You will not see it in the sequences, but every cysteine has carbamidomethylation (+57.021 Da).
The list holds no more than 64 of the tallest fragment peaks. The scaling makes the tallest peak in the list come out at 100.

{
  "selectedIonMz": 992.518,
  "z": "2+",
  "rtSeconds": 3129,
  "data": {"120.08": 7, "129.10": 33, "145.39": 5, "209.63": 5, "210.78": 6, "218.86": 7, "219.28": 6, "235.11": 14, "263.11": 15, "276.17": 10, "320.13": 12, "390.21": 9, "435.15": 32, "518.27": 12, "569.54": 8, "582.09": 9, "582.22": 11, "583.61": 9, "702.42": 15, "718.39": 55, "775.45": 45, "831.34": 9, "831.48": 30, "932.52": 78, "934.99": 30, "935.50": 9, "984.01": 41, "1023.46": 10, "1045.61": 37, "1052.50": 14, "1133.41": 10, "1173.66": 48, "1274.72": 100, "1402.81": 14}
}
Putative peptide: DFGDFKTQLTISIQNTR (very strong, 99%)
Mods: none | Chemical formula: C87H138N24O29 | Theoretical neutral mass: 1983.0062 Da | Matched intensity: 81% | Cleavages seen: 14 of 16 | Protein match: Rho GTPase-activating protein 26 (ARHGAP26, Q9UNA1) | Order taken from the database: S12-I13, T16-R17
Fragment assignments: y2 = 276.17, y3 = 390.21, y4 = 518.27, y6 = 718.39, y7 = 831.48, y8 = 932.52, y9 = 1045.61, y10 = 1173.66, y11 = 1274.72, y12 = 1402.81, y13(2+) = 775.45, y16(2+) = 934.99, b2 = 263.11, b3 = 320.13, b4 = 435.15, b5 = 582.22, b9 = 1052.50, a2 = 235.11, prec-17(2+) = 984.01, immonium F = 120.08

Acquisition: This one is from Homo sapiens. The protein sample was treated with trypsin for digestion. Fragmentation by HCD.